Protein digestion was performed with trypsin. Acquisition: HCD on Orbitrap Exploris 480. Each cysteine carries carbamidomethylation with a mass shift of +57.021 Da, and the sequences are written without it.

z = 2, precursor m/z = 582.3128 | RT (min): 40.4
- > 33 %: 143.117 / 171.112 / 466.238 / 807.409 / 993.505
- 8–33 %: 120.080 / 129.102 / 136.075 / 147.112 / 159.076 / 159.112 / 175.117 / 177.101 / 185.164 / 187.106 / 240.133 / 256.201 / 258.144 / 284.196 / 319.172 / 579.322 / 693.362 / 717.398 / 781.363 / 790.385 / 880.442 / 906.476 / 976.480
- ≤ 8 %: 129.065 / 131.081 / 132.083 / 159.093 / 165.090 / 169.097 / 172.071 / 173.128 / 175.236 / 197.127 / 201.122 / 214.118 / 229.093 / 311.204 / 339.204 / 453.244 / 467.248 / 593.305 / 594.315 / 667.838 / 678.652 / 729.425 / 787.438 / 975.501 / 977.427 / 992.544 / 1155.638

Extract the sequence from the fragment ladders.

The precursor sits at m/z 582.3128 with charge 2+, so the neutral mass is 1162.611 Da.

We read the y series from the C-terminus, starting from water plus a proton (19.018):
y1 175.117: +156.099 = R
y3 319.172: +144.055 = tentatively G + S, order unknown
y4 466.238: +147.066 = F
y5 579.322: +113.084 = L/I
y6 693.362: +114.040 = N
y7 807.409: +114.047 = N
y8 906.476: +99.067 = V
y9 993.505: +87.029 = S
Whole peptide (MH+) minus the last y ion: 170.11 = tentatively A + V, or G + L/I, order unknown

b series, read from the N-terminus, beginning at a proton (1.007):
b2 171.112: +170.105 = tentatively A + V, or G + L/I, order unknown
b3 258.144: +87.032 = S

Combined: <170.105>SVNNLF<144.055>R. These steps give only the mass of each gap. Each L may be isoleucine.

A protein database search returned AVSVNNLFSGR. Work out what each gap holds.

170.105 Da is AV, whose residues add up to 170.106.
144.055 Da is SG, whose residues add up to 144.053.
Whole peptide: calculated 1162.609 Da, measured 1162.611.

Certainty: very high
Fragment matches:
immonium F 120.080
a2 143.117
internal VS-CO 159.112
internal VS-H2O 169.097
b2 171.112
y1 175.117
internal VS 187.106
internal VN 214.118
internal NN 229.093
b3-H2O 240.133
b3 258.144
y3 319.172
b4-H2O 339.204
b5-H2O 453.244
y4 466.238
y5 579.322
y6 693.362
y7-NH3 790.385
y7 807.409
y8 906.476
y9-H2O 975.501
y9-NH3 976.480
y9 993.505